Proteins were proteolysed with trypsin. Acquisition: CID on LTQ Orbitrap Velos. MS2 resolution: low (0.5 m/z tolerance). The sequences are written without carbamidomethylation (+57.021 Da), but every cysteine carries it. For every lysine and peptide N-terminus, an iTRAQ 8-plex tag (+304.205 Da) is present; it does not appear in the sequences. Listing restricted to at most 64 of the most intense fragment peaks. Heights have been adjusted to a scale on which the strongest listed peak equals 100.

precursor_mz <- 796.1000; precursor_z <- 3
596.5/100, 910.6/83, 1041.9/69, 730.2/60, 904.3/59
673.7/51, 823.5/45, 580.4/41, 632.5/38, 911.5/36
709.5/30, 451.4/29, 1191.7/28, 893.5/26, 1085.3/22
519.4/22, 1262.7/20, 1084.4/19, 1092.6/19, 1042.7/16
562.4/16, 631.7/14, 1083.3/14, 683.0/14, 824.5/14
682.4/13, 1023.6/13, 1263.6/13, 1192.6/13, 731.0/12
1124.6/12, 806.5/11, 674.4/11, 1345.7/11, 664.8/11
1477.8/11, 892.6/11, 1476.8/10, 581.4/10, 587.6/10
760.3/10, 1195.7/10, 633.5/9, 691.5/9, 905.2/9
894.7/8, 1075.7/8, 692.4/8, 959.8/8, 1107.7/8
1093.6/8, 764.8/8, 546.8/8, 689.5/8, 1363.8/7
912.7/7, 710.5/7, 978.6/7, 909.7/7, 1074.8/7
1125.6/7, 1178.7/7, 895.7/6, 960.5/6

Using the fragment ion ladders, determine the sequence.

The precursor is at m/z 796.1000, its charge is 3+, and its neutral mass is 2385.278 Da.

Reading the y ions from the C-terminus, with water plus a proton (19.018) as the start:
y1 451.4: +432.4 = K(+304.21)
y2 580.4: +129.0 = E
y3 709.5: +129.1 = E
y4 823.5: +114.0 = N
y5 910.6: +87.1 = S
y6 1023.6: +113.0 = L/I
y7 1124.6: +101.0 = T
y8 1195.7: +71.1 = A
Delta mass, final y ion to intact peptide (MH+): 1190.6 = residues left unassigned

b series, read from the N-terminus, starting from a proton (1.007):
b2 519.4: +518.4 = a gap that fits D + V, or L/I + T, after taking off the terminal +304.21 (order open)
b3 632.5: +113.1 = L/I
b4 689.5: +57.0 = G
b ion 978.6: +289.1 = a gap that fits C(+57.02) + E (order open)
b ion 1092.6: +114.0 = N
b ion 1191.7: +99.1 = V
b ion 1262.7: +71.0 = A
b ion 1363.8: +101.1 = T
b ion 1476.8: +113.0 = L/I

These singly charged ions give only part of the sequence: <518.4>LG<289.1>NVATLSNEEK. Any L could be I.

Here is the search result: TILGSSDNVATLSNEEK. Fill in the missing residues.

- (+304.21)-TI: calculated 518.337, observed 518.4
- SSD: calculated 289.091, observed 289.1
Peptide mass: 2385.285 Da (calculated).

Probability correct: 0.99
Annotation:
451.4	y1
519.4	b2
546.8	b8 2+
562.4	y2-H2O
580.4	y2
581.4	y2 isotope
587.6	b9-H2O 2+
596.5	b9 2+
632.5	b3
633.5	b3 isotope
673.7	b11-H2O 2+
682.4	b11 2+
689.5	b4
691.5	y3-H2O
709.5	y3
710.5	y3 isotope
730.2	b12-H2O 2+
823.5	y4
824.5	y4 isotope
893.5	y5-NH3
894.7	y5-NH3 isotope
904.3	b15 2+
910.6	y5
911.5	y5 isotope
960.5	b7-H2O
978.6	b7
1023.6	y6
1092.6	b8
1093.6	b8 isotope
1107.7	y7-NH3
1124.6	y7
1125.6	y7 isotope
1178.7	y8-NH3
1191.7	b9
1192.6	b9 isotope
1195.7	y8
1262.7	b10
1263.6	b10 isotope
1345.7	b11-H2O
1363.8	b11
1476.8	b12
1477.8	b12 isotope